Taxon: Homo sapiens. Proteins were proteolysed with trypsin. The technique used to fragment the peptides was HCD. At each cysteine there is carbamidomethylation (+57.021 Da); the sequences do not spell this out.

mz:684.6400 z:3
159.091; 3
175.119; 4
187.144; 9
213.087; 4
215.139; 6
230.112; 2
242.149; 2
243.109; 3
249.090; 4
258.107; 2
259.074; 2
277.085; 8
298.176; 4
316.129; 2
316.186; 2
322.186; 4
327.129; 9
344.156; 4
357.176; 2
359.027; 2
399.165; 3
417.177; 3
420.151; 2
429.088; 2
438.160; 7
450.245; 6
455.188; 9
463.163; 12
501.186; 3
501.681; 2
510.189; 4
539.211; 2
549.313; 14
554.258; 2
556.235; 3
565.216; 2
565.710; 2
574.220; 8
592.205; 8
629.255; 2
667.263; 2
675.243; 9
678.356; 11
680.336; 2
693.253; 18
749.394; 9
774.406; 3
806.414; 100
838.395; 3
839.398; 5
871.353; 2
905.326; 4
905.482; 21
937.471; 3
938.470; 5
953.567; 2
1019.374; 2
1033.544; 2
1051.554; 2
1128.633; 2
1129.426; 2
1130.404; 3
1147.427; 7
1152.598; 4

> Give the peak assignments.
159.09 = imm W; 175.12 = y1; 213.09 = b2-CH4SO; 243.11 = int NQ; 249.09 = a2; 258.11 = int GAE; 259.07 = b2-H2O; 277.09 = b2; 316.13 = int EW; 322.19 = y2; 327.13 = int PDN; 357.18 = int EVQ; 399.17 = b3-CH4SO; 417.18 = int WET; 450.25 = y3; 455.19 = int PDNQ; 463.16 = b3; 549.31 = y4; 554.26 = int PDNQV; 592.21 = b4; 629.26 = b5-CH4SO; 675.24 = b5-H2O; 678.36 = y5; 680.34 = y12 2+; 693.25 = b5; 749.39 = y6; 806.41 = y7; 905.33 = b7; 905.48 = y8; 1019.37 = b8; 1033.54 = y9; 1129.43 = b9-H2O; 1130.40 = b9-NH3; 1147.43 = b9

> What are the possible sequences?
M[+15.9949]EWETPDNQVGAEVQFR
Reliability: near certain
Close rivals: none

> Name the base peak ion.
The peak at m/z 806.414 belongs to y7, i.e. the last 7 residues (GAEVQFR), charge 1+.

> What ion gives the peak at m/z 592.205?
The signal at m/z 592.205 is annotated b4: the first 4 residues (MEWE), charge 1+.

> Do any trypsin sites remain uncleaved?
The peptide contains none.

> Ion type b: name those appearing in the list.
b2, b3, b4, b5, b7, b8 and b9.